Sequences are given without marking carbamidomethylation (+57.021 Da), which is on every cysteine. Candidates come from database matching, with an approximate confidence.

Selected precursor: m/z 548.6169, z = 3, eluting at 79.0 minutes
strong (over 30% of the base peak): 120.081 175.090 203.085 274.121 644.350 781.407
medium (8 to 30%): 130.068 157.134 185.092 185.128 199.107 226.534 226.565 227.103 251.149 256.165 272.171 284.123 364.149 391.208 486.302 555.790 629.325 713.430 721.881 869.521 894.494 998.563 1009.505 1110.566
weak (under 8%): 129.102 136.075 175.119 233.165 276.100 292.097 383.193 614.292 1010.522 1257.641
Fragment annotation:
175.119	y1+ +R
272.171	y2+ +P
644.350	y5+ +PFQ
781.407	y6+ +H
391.208	y6++
894.494	y7+ +I
1110.566	y9+ +TD
555.790	y9++
1257.641	y10+ +F
629.325	y10++
203.085	b2+ +MA
274.121	b3+ +A
175.090	a2+
157.134	int AL-CO
185.128	int AL
251.149	int IH
256.165	int AAL
364.149	int FTD
120.081	imm(F)
Assignment: MAALFTDIHPFQPR
Match probability: 99%
Error: -0.1 ppm
Termini: one end was not made by the enzyme
Order not shown by the fragments: M1-A2, T6-D7, P10-Q12

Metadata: The sample under study is from Fervidobacterium changbaicum. Sample conditions: strain: CBS-1; genome: CP026721. Digestion of the proteins employed trypsin. Measurements were performed with Orbitrap Exploris 480 as the instrument.